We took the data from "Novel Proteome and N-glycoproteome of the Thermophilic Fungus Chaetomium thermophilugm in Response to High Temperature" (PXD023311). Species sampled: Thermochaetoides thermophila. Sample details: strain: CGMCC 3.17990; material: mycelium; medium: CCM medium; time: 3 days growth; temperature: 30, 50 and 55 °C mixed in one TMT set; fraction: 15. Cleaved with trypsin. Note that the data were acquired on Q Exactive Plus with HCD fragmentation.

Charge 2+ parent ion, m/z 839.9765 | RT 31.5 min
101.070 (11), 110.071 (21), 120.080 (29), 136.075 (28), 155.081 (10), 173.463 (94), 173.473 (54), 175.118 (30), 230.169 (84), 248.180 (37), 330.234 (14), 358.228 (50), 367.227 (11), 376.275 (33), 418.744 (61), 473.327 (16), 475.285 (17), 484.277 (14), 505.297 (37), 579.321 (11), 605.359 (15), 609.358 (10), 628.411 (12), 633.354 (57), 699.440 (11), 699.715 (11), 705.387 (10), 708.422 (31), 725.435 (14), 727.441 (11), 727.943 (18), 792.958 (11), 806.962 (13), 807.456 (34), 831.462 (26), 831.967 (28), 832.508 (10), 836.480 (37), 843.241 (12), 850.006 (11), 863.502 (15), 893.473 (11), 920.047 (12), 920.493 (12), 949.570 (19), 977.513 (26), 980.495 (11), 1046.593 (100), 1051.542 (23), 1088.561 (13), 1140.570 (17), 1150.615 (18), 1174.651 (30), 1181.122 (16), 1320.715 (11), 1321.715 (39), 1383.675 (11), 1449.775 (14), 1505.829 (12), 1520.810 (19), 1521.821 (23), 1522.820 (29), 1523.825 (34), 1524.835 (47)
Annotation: {"y1 +R": 175.118, "y6": 628.411, "y7 +A": 699.440, "y9++ +YS": 475.285, "y10 +P": 1046.593, "y11 +Q": 1174.651, "y12 +F": 1321.715, "b1 +[TMT6plex]-Q": 358.228, "b2 +F": 505.297, "b3 +Q": 633.354, "b5 +PY": 893.473, "b6 +S": 980.495, "b7 +A": 1051.542, "b8 +V": 1150.615, "b10 +VA": 1320.715, "y11-NH3++": 579.321, "a1": 330.234, "a3": 605.359, "parent-NH3++": 831.462, "imm Q": 101.070, "imm F": 120.080, "imm Y": 136.075, "tag ion": 230.169, "parent-NH3++ isotope": 831.967}
Likeliest peptide: [TMT6plex]-QFQPYSAVVAALR (0.99)
PTMs: a TMT 6/10/11-plex tag on the N-terminus
Explained intensity: 44%
Source protein: Uncharacterized protein (CTHT_0032500, G0S574)
Taxon: Chaetomium thermophilum
Measured neutral mass: 1677.938 Da
Residues the ladder does not order: V9-A10, A11-L12